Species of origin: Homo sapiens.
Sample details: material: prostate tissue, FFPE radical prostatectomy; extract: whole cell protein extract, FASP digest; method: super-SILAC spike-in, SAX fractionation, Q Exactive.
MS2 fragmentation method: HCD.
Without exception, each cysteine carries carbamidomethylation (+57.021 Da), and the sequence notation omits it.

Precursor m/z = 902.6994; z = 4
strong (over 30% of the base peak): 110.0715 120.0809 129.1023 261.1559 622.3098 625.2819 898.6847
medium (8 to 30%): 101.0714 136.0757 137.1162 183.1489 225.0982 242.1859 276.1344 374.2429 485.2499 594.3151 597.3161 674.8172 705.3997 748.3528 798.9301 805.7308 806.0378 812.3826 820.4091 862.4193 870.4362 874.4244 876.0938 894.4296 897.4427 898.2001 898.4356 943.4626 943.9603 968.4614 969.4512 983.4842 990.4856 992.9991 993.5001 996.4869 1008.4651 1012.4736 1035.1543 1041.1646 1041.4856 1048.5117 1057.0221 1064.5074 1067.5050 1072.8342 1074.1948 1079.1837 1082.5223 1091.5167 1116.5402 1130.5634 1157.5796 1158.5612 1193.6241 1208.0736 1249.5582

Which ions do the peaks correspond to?
- 101.0714: imm. Q
- 110.0715: imm. H
- 120.0809: imm. F
- 136.0757: imm. Y
- 225.0982: b2
- 242.1859: int LK
- 261.1559: y2
- 276.1344: int FQ
- 374.2429: y3
- 485.2499: b4
- 594.3151: a5
- 597.3161: y10++
- 622.3098: b5
- 625.2819: b11++
- 674.8172: b12++
- 705.3997: y6
- 748.3528: b13++
- 812.3826: b14++
- 898.2001: p-H2O++++
- 898.4356: p-NH3++++
- 898.6847: p-NH3++++ 13C
- 943.4626: y16++
- 943.9603: y16++ 13C
- 968.4614: b25+++
- 983.4842: y8
- 992.9991: y17++
- 993.5001: y17++ 13C
- 1008.4651: b18-H2O++
- 1041.1646: b27+++
- 1048.5117: y18-NH3++
- 1057.0221: y18++
- 1116.5402: b29+++
- 1130.5634: y19++
- 1157.5796: y30+++
- 1193.6241: y10
- 1208.0736: b21++
- 1249.5582: b11

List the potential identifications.
HSLFHPEDTGQVFQVSHSFPHPLYDMSLLKN (99%)

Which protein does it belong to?
Prostate-specific antigen (KLK3, P07288), residues 78 to 108.

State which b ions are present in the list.
b2, b4, b5, b11, b12, b13, b14, b21, b25, b27 and b29.